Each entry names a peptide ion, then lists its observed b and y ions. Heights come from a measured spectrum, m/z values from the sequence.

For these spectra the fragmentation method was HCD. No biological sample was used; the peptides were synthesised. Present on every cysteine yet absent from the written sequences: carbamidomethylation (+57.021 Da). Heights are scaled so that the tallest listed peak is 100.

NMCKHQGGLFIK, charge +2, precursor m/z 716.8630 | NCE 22
x=147.113, ab=16, assignment=y1
x=246.091, ab=13, assignment=b2
x=260.197, ab=8, assignment=y2
x=406.121, ab=33, assignment=b3
x=534.216, ab=21, assignment=b4
x=587.268, ab=46, assignment=b10(2+)
x=594.321, ab=69, assignment=y10(2+)
x=634.392, ab=24, assignment=y6
x=643.810, ab=100, assignment=b11(2+)
x=659.842, ab=32, assignment=y11(2+)
x=762.451, ab=29, assignment=y7
x=799.334, ab=18, assignment=b6
x=899.510, ab=90, assignment=y8
x=1027.605, ab=20, assignment=y9
x=1173.529, ab=18, assignment=b10
x=1187.635, ab=23, assignment=y10

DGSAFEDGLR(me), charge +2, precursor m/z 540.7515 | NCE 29
x=173.056, ab=16, assignment=b2
x=189.135, ab=17, assignment=y1
x=260.088, ab=27, assignment=b3
x=331.125, ab=8, assignment=b4
x=359.240, ab=25, assignment=y3
x=375.693, ab=11, assignment=y6(2+)
x=411.211, ab=2, assignment=y7(2+)
x=474.267, ab=28, assignment=y4
x=478.193, ab=4, assignment=b5
x=603.310, ab=63, assignment=y5
x=750.378, ab=100, assignment=y6
x=821.415, ab=39, assignment=y7
x=908.447, ab=7, assignment=y8

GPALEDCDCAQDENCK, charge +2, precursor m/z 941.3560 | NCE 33
x=155.081, ab=41, assignment=b2
x=226.119, ab=100, assignment=b3
x=307.143, ab=23, assignment=y2
x=339.203, ab=20, assignment=b4
x=421.186, ab=28, assignment=y3
x=468.245, ab=12, assignment=b5
x=550.229, ab=28, assignment=y4
x=583.272, ab=9, assignment=b6
x=665.256, ab=32, assignment=y5
x=793.315, ab=16, assignment=y6
x=858.330, ab=6, assignment=b8
x=864.352, ab=17, assignment=y7
x=1024.382, ab=24, assignment=y8
x=1139.409, ab=20, assignment=y9
x=1299.440, ab=37, assignment=y10
x=1414.467, ab=47, assignment=y11
x=1543.509, ab=41, assignment=y12
x=1656.594, ab=9, assignment=y13

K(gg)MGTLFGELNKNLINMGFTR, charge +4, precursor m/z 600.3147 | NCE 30
x=175.119, ab=5, assignment=y1
x=276.167, ab=5, assignment=y2
x=306.152, ab=2, assignment=y5(2+)
x=363.174, ab=4, assignment=y6(2+)
x=374.186, ab=7, assignment=b2
x=423.235, ab=10, assignment=y3
x=431.207, ab=2, assignment=b3
x=480.257, ab=56, assignment=y4
x=532.255, ab=6, assignment=b4
x=546.281, ab=2, assignment=b9(2+)
x=597.327, ab=3, assignment=y10(2+)
x=611.297, ab=26, assignment=y5
x=645.339, ab=33, assignment=b5
x=654.348, ab=7, assignment=y11(2+)
x=667.350, ab=9, assignment=b11(2+)
x=710.890, ab=8, assignment=y12(2+)
x=724.372, ab=46, assignment=b12(2+)
x=725.340, ab=100, assignment=y6
x=775.411, ab=4, assignment=y13(2+)
x=780.914, ab=47, assignment=b13(2+)
x=792.407, ab=11, assignment=b6
x=803.922, ab=18, assignment=y14(2+)
x=837.456, ab=7, assignment=b14(2+)
x=838.424, ab=12, assignment=y7
x=849.429, ab=7, assignment=b7
x=877.456, ab=6, assignment=y15(2+)
x=894.477, ab=7, assignment=b15(2+)
x=951.508, ab=3, assignment=y8
x=978.471, ab=8, assignment=b8
x=1065.551, ab=5, assignment=y9
x=1091.555, ab=4, assignment=b9
x=1205.598, ab=3, assignment=b10

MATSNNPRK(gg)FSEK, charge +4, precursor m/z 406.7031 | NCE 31
x=147.113, ab=31, assignment=y1
x=203.085, ab=23, assignment=b2
x=276.155, ab=9, assignment=y2
x=304.133, ab=8, assignment=b3
x=363.187, ab=22, assignment=y3
x=372.186, ab=3, assignment=b9(3+)
x=503.277, ab=75, assignment=y7(2+)
x=510.256, ab=10, assignment=y4
x=560.299, ab=27, assignment=y8(2+)
x=617.320, ab=31, assignment=y9(2+)
x=660.836, ab=100, assignment=y10(2+)
x=674.825, ab=4, assignment=b11(2+)
x=711.360, ab=28, assignment=y11(2+)
x=1005.548, ab=12, assignment=y7

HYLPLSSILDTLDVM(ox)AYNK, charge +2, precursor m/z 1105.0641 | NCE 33
x=147.113, ab=2, assignment=y1
x=261.156, ab=10, assignment=y2
x=301.130, ab=100, assignment=b2
x=414.214, ab=60, assignment=b3
x=424.219, ab=9, assignment=y3
x=495.256, ab=11, assignment=y4
x=620.832, ab=4, assignment=b11(2+)
x=624.350, ab=5, assignment=b5
x=642.292, ab=10, assignment=y5
x=677.374, ab=8, assignment=b12(2+)
x=711.382, ab=3, assignment=b6
x=734.888, ab=3, assignment=b13(2+)
x=741.360, ab=10, assignment=y6
x=798.414, ab=4, assignment=b7
x=856.387, ab=7, assignment=y7
x=898.461, ab=5, assignment=y16(2+)
x=911.499, ab=6, assignment=b8
x=955.003, ab=5, assignment=y17(2+)
x=969.471, ab=5, assignment=y8
x=1024.583, ab=7, assignment=b9
x=1070.519, ab=9, assignment=y9
x=1139.609, ab=8, assignment=b10
x=1185.546, ab=8, assignment=y10
x=1240.657, ab=3, assignment=b11
x=1298.630, ab=9, assignment=y11
x=1353.741, ab=1, assignment=b12
x=1411.714, ab=2, assignment=y12
x=1468.768, ab=6, assignment=b13
x=1498.746, ab=4, assignment=y13
x=1567.837, ab=4, assignment=b14
x=1585.778, ab=3, assignment=y14
x=1714.872, ab=1, assignment=b15
x=1795.915, ab=8, assignment=y16

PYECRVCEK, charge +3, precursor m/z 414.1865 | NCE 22
x=147.113, ab=5, assignment=y1
x=261.123, ab=6, assignment=b2
x=353.652, ab=1, assignment=b5(2+)
x=390.166, ab=3, assignment=b3
x=403.187, ab=2, assignment=b6(2+)
x=426.197, ab=16, assignment=y6(2+)
x=436.186, ab=1, assignment=y3
x=483.202, ab=4, assignment=b7(2+)
x=490.718, ab=39, assignment=y7(2+)
x=535.254, ab=1, assignment=y4
x=547.723, ab=11, assignment=b8(2+)
x=572.250, ab=100, assignment=y8(2+)

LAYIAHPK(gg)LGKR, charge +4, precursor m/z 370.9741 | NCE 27
x=175.119, ab=8, assignment=y1
x=185.128, ab=12, assignment=b2
x=317.195, ab=2, assignment=y7(3+)
x=340.874, ab=2, assignment=y8(3+)
x=348.192, ab=4, assignment=b3
x=360.235, ab=6, assignment=y3
x=378.568, ab=6, assignment=y9(3+)
x=406.759, ab=67, assignment=y6(2+)
x=432.923, ab=9, assignment=y10(3+)
x=456.602, ab=1, assignment=y11(3+)
x=473.319, ab=8, assignment=y4
x=475.288, ab=45, assignment=y7(2+)
x=510.807, ab=81, assignment=y8(2+)
x=567.349, ab=100, assignment=y9(2+)
x=648.880, ab=22, assignment=y10(2+)
x=715.457, ab=4, assignment=y5
x=812.510, ab=70, assignment=y6
x=949.569, ab=3, assignment=y7
x=1020.606, ab=1, assignment=y8